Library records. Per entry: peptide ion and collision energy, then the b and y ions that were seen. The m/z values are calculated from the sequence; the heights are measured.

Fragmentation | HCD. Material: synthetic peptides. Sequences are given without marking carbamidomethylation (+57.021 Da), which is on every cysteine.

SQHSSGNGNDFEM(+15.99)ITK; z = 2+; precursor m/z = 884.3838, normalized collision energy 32
147.1128/28 "y1"
248.1605/78 "y2"
353.1568/78 "b3"
440.1888/46 "b4"
508.2799/31 "y4"
698.2852/24 "b7"
776.8384/100 "y14^2"
984.3766/19 "b10"
1070.4823/24 "y9"
1241.5466/32 "y11"
1260.4875/18 "b12"
1328.5787/39 "y12"
1407.5229/21 "b13"
1415.6107/52 "y13"

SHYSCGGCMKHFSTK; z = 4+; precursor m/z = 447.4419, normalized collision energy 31
147.1128/45 "y1"
225.0982/87 "b2"
241.6341/4 "y4^2"
248.1605/22 "y2"
335.1925/32 "y3"
365.8406/13 "y9^3"
384.8478/13 "y10^3"
388.1616/50 "b3"
438.1913/7 "y11^3"
439.7313/17 "y7^2"
475.1936/38 "b4"
482.2609/29 "y4"
519.7466/30 "y8^2"
548.2573/41 "y9^2"
576.7681/100 "y10^2"
619.3198/26 "y5"
656.7834/23 "y11^2"
700.2994/24 "y12^2"
747.4148/19 "y6"
878.4553/12 "y7"

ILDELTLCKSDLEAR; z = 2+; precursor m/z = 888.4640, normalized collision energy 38
175.1190/37 "y1"
227.1754/39 "b2"
246.1561/74 "y2"
342.2024/57 "b3"
375.1987/7 "y3"
409.7220/2 "y7^2"
471.2449/34 "b4"
488.2827/90 "y4"
489.7373/14 "y8^2"
546.2793/5 "y9^2"
584.3290/2 "b5"
596.8032/10 "y10^2"
603.3097/16 "y5"
644.8263/2 "b11^2"
653.3452/5 "y11^2"
685.3767/6 "b6"
690.3417/56 "y6"
717.8665/5 "y12^2"
775.3799/6 "y13^2"
801.4082/5 "b14^2"
818.4366/55 "y7"
831.9220/3 "y14^2"
978.4673/100 "y8"
1091.5514/74 "y9"
1192.5990/98 "y10"
1288.6454/4 "b11"
1305.6831/29 "y11"
1434.7257/13 "y12"
1549.7527/29 "y13"
1662.8367/3 "y14"

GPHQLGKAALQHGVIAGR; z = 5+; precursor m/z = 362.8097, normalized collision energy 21
152.0924/7 "y3^2"
155.0815/2 "b2"
175.1190/8 "y1"
208.6344/3 "y4^2"
232.1404/45 "y2"
292.1404/2 "b3"
303.1775/83 "y3"
359.7034/4 "b7^2"
413.5633/12 "b12^3"
416.2616/8 "y4"
432.5704/100 "b13^3"
465.5932/74 "b14^3"
487.2825/2 "b10^2"
503.2879/5 "b15^3"
551.3118/6 "b11^2"
648.3520/17 "b13^2"
697.8862/13 "b14^2"

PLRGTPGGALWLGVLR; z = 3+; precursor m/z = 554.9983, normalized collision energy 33
175.1190/21 "y1"
211.1441/13 "b2"
288.2030/7 "y2"
368.7086/11 "b8^2"
372.2318/4 "y6^2"
387.2714/6 "y3"
404.2272/23 "b9^2"
444.2929/100 "y4"
460.7693/9 "b10^2"
525.3143/3 "b5"
553.8089/17 "b11^2"
557.3770/78 "y5"
679.3886/5 "b7"
688.3959/16 "b14^2"
736.4100/20 "b8"
743.4563/67 "y6"
807.4471/60 "b9"
856.5403/9 "y7"
920.5312/65 "b10"
1106.6106/9 "b11"

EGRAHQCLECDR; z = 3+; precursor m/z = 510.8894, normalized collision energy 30
175.1190/32 "y1"
276.1379/23 "b5^2"
290.1459/4 "y2"
340.1672/50 "b6^2"
343.1725/4 "b3"
414.2096/4 "b4"
420.1825/55 "b7^2"
426.6706/4 "y6^2"
450.1765/33 "y3"
476.7245/15 "b8^2"
490.6999/13 "y7^2"
541.2458/11 "b9^2"
551.2685/100 "b5"
559.2293/3 "y8^2"
579.2191/91 "y4"
594.7479/3 "y9^2"
678.7746/8 "b11^2"
692.3032/65 "y5"
701.3091/7 "y11^2"
852.3339/67 "y6"
980.3925/11 "y7"

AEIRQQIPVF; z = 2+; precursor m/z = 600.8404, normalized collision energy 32
166.0863/16 "y1"
201.0870/5 "b2"
265.1547/7 "y2"
362.2074/38 "y3"
363.6983/15 "b6^2"
420.2403/5 "b7^2"
468.7667/6 "b8^2"
470.2722/3 "b4"
475.2915/1 "y4"
598.3307/4 "b5"
726.3893/54 "b6"
839.4734/100 "b7"
1000.5938/2 "y8"
1035.5946/9 "b9"